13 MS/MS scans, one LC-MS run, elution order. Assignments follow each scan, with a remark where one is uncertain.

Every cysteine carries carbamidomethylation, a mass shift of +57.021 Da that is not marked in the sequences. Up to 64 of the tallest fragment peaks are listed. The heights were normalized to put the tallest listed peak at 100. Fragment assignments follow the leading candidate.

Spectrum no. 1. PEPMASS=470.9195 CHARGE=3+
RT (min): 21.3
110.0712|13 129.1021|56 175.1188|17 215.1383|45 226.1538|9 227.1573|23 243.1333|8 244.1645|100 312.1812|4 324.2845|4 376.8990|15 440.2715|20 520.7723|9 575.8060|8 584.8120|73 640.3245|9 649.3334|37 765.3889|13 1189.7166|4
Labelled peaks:
175.1188  y1
520.7723  y7²⁺
584.8120  y8²⁺
649.3334  y9²⁺
243.1333  b2
765.3889  b6
575.8060  y8-H2O²⁺
640.3245  y9-H2O²⁺
215.1383  a2
110.0712  imm(H)
Match: IEQHTRWWVR 85%

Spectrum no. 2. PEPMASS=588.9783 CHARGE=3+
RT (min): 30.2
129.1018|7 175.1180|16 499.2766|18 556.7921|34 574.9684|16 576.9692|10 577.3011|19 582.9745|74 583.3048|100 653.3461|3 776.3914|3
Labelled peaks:
175.1180  y1
499.2766  y9²⁺
556.7921  y10²⁺
776.3914  y14²⁺
653.3461  b6
582.9745  prec-H2O³⁺
583.3048  prec-NH3³⁺
Match: GRPARDDAARQEPAVR 90%

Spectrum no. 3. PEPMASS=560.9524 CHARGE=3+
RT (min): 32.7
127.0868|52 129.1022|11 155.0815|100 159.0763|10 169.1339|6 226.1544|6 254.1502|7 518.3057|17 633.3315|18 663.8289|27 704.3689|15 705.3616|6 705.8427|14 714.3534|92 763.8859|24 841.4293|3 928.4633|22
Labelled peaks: nothing assigned
Match: not identified

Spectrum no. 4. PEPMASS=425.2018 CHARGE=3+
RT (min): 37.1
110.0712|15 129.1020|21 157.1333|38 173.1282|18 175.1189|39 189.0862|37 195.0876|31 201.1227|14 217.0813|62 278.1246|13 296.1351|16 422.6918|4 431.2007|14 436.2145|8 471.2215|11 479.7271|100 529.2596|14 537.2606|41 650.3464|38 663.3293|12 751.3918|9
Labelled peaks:
175.1189  y1
431.2007  y6²⁺
479.7271  y7²⁺
529.2596  y8²⁺
217.0813  b2
422.6918  y6-NH3²⁺
189.0862  a2
110.0712  imm(H)
Match: SEVPHYDRDR 90%
Likely co-fragmented peptide: VTITSSSR, charge 2, m/z 425.73; its peaks: b2 201.1227, y4 436.2145, y5 537.2606, y6 650.3464, y7 751.3918

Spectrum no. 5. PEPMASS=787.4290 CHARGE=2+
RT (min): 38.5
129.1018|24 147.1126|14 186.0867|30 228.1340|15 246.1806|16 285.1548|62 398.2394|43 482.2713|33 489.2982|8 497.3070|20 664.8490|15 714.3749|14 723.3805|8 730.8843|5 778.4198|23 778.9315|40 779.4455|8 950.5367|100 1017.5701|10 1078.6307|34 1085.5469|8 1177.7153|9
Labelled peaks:
147.1126  y1
246.1806  y2
489.2982  y5
1017.5701  y9
730.8843  y13²⁺
228.1340  b2
1085.5469  b9
664.8490  b12²⁺
714.3749  b13²⁺
129.1018  y1-H2O
778.4198  prec-H2O²⁺
778.9315  prec-NH3²⁺
Match: INETVKERDGSVVK 90%
Likely co-fragmented peptide: GQVLVKPGSVKPHTK, charge 2, m/z 787.97; its peaks: b2 186.0867, b3 285.1548, b4 398.2394, y4 482.2713, b5 497.3070, y9 950.5367, y10 1078.6307

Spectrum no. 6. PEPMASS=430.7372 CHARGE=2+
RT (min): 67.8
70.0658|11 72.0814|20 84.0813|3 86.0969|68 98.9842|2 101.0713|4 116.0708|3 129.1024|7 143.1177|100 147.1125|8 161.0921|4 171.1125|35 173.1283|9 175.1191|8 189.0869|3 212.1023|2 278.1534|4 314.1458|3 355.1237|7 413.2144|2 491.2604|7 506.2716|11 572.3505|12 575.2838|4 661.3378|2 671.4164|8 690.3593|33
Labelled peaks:
147.1125  y1
278.1534  y2
491.2604  y4
690.3593  y6
171.1125  b2
129.1024  y1-H2O
143.1177  a2
314.1458  int AQN
413.2144  int AQNV
72.0814  imm(V)
84.0813  imm(K-NH3)
86.0969  imm(L/I)
101.0713  imm(Q)
Match: GLAQNVMK 60%

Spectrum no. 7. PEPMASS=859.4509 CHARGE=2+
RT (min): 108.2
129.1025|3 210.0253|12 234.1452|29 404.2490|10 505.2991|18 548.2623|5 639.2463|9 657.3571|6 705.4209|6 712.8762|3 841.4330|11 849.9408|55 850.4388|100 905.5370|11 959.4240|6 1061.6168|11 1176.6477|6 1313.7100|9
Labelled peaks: nothing assigned
Match: no peptide assigned

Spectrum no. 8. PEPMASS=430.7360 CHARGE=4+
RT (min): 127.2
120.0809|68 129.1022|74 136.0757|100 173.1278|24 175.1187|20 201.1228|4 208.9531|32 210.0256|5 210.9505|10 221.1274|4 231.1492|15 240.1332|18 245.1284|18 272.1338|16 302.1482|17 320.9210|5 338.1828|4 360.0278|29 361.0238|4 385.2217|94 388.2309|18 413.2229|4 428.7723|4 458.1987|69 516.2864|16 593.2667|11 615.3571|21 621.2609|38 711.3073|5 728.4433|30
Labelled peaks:
175.1187  y1
388.2309  y3
516.2864  y4
615.3571  y5
728.4433  y6
428.7723  y7²⁺
272.1338  b2
458.1987  b4
621.2609  b5
593.2667  a5
136.0757  imm(Y)
Match: RDEGYIEKLVQVNR isolated at M+1 90%

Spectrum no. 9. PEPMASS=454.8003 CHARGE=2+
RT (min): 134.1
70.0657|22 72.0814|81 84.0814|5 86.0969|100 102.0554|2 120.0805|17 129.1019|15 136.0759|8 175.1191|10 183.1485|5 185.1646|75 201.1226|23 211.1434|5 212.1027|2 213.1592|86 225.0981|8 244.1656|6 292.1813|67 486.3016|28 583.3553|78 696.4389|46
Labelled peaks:
175.1191  y1
486.3016  y4
583.3553  y5
292.1813  y5²⁺
696.4389  y6
213.1592  b2
185.1646  a2
183.1485  int LP-CO
211.1434  int LP
70.0657  imm(P)
72.0814  imm(V)
86.0969  imm(L/I)
Match: IVLPPLTR 80%

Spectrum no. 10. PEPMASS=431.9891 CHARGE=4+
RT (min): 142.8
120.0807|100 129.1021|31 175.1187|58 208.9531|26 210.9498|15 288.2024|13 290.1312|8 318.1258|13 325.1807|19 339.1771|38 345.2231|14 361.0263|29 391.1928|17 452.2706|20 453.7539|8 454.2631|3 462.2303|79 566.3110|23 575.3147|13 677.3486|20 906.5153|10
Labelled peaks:
175.1187  y1
391.1928  y3
462.2303  y4
575.3147  y5
453.7539  b8²⁺
120.0807  imm(F)
Match: HKAILIDDFPIASER 90%

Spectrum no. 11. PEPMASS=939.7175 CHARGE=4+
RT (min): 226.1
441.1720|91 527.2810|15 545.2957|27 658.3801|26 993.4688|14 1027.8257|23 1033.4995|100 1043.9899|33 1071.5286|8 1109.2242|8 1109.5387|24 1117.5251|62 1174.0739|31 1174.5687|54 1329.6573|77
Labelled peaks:
993.4688  y17²⁺
1043.9899  y18²⁺
1117.5251  y19²⁺
1174.0739  y20²⁺
1329.6573  y23²⁺
1033.4995  y27³⁺
545.2957  b6
658.3801  b7
527.2810  b6-H2O
441.1720  int PNND
1174.5687  y20²⁺ M+1
Match: VASSSLIPNNDPTLLFTNAGMNQFKDCFLGAEKR 60%

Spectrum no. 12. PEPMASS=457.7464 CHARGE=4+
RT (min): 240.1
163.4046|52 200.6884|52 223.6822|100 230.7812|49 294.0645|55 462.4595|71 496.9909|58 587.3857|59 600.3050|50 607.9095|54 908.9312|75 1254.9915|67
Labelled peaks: nothing assigned
Match: unidentified

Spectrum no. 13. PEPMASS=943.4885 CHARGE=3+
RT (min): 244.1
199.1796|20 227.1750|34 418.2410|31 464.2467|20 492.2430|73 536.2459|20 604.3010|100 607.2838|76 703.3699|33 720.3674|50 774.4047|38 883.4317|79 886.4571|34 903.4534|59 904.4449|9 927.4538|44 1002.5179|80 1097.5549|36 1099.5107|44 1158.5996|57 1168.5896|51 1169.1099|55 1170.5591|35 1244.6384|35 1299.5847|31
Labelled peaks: nothing assigned
Match: no reliable match

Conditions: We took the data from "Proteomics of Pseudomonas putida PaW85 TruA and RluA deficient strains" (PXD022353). The material is from Pseudomonas putida KT2440. Sample details: strain: PaW85 (KT2440 isogenic); material: whole cells; genotype: rluA deletion; medium: M9 glucose + casamino acids; time: mid-log phase. The sample was digested using trypsin. Mass spectrometer: LTQ Orbitrap XL.